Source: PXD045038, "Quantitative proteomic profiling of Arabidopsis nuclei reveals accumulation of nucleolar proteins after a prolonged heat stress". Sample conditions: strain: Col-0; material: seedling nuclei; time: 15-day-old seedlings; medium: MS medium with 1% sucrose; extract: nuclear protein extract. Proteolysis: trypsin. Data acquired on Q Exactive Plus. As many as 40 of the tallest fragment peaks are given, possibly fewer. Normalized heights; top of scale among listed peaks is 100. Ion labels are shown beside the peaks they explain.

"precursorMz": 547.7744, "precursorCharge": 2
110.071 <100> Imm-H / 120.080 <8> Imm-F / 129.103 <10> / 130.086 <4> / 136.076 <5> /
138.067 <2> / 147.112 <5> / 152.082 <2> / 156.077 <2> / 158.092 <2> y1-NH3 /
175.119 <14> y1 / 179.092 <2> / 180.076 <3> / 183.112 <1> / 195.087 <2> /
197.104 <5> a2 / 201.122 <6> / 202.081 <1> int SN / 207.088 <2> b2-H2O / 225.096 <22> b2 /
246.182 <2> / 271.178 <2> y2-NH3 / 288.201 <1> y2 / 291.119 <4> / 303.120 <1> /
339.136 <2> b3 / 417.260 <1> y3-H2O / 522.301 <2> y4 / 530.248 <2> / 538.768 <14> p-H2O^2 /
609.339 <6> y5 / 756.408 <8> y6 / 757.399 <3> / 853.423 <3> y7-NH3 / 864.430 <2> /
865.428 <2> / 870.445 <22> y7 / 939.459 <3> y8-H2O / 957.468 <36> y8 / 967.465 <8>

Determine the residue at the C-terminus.
It is arginine (R).

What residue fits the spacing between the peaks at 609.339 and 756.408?
That is a gap of 147.069, so it matches phenylalanine (F) (residue mass 147.068).

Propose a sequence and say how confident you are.
HSNFSSFIR (confident, 99%)

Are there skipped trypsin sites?
None were missed.

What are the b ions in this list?
b2 and b3.

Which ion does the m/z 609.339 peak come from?
m/z 609.339: y5, the last 5 residues (SSFIR), charge 1+.